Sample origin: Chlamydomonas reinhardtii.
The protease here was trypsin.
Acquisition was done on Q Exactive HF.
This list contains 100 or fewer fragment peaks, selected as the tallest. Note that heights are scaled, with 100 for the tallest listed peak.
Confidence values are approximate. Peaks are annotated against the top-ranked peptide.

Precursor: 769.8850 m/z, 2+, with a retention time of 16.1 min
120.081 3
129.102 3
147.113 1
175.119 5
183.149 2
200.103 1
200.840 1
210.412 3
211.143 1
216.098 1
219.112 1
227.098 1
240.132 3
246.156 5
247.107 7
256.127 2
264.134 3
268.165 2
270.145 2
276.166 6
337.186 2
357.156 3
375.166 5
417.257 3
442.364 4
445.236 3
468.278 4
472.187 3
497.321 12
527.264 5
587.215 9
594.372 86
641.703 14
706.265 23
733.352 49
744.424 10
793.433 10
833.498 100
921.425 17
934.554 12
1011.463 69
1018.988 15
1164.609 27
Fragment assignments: 120.081 imm(F), 175.119 y1, 219.112 a2, 247.107 b2, 270.145 TPA internal, 337.186 PAAP internal, 357.156 b3-H2O, 375.166 b3, 417.257 y8²⁺, 472.187 b4-H2O, 497.321 y4, 587.215 b5-H2O, 594.372 y5, 706.265 b6, 833.498 y8, 934.554 y9, 1164.609 y11
Ranked matches:
  [+27.9949]-AFQDDTPAAPPPKR: 85%
  another sequence or form: 15%
Mass error: +1.9 ppm | Bonds covered: 7 of 13 | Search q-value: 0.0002 | From protein: Cytochrome b6-f complex subunit petO, chloroplastic (PETO, Q9LLC6) | Species: Chlamydomonas reinhardtii | Order not shown by the fragments: A1-F2, P7-A9, P11-K13